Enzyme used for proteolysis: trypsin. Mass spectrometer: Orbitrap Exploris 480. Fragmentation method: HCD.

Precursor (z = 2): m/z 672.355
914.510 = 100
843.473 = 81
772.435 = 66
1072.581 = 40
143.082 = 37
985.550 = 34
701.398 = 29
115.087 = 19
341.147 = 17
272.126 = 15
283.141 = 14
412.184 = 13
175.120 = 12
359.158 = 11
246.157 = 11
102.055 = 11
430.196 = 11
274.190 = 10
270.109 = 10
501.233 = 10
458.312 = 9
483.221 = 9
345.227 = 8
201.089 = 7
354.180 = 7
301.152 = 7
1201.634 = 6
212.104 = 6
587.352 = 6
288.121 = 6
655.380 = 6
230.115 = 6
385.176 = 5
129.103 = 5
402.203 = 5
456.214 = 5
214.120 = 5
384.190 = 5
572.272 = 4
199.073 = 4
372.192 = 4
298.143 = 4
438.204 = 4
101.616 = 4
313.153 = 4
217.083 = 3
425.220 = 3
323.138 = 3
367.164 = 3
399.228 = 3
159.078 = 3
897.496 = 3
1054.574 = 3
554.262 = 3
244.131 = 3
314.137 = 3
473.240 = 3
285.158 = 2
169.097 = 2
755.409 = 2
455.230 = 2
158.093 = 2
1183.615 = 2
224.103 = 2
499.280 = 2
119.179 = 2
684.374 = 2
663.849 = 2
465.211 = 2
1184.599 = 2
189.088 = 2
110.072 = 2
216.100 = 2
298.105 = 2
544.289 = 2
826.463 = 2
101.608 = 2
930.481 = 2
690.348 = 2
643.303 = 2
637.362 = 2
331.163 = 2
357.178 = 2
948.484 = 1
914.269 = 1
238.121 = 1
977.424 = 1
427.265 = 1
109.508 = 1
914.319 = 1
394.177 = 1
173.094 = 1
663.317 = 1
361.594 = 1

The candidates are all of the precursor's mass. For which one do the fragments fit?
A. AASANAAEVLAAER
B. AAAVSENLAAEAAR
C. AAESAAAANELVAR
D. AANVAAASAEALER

C
Compare the matched b and y ions: 5 for A, 7 for B, 19 for C and 4 for D.

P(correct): 99%
Fragment ions: 102.055 -> Imm-E, 115.087 -> a2+, 143.082 -> b2+, 158.093 -> y1-NH3+, 159.078 -> SA internal, 173.094 -> AE-CO internal, 175.120 -> y1+, 189.088 -> ES-CO internal, 199.073 -> ES-H2O internal, 201.089 -> AE internal, 212.104 -> SAA-H2O internal, 214.120 -> AAA internal, 217.083 -> ES internal, 230.115 -> SAA internal, 244.131 -> a3+, 246.157 -> y2+, 270.109 -> AES-H2O internal, 272.126 -> b3+, 285.158 -> AAAA internal, 288.121 -> AES internal, 301.152 -> SAAA internal, 331.163 -> a4+, 341.147 -> b4-H2O+, 345.227 -> y3+, 357.178 -> NEL internal, 359.158 -> b4+, 402.203 -> a5+, 412.184 -> b5-H2O+, 430.196 -> b5+, 458.312 -> y4+, 473.240 -> a6+, 483.221 -> b6-H2O+, 501.233 -> b6+, 554.262 -> b7-H2O+, 572.272 -> b7+, 587.352 -> y5+, 643.303 -> b8+, 684.374 -> y6-NH3+, 701.398 -> y6+, 755.409 -> y7-NH3+, 772.435 -> y7+, 843.473 -> y8+, 914.510 -> y9+, 985.550 -> y10+, 1054.574 -> y11-H2O+, 1072.581 -> y11+, 1183.615 -> y12-H2O+, 1184.599 -> y12-NH3+, 1201.634 -> y12+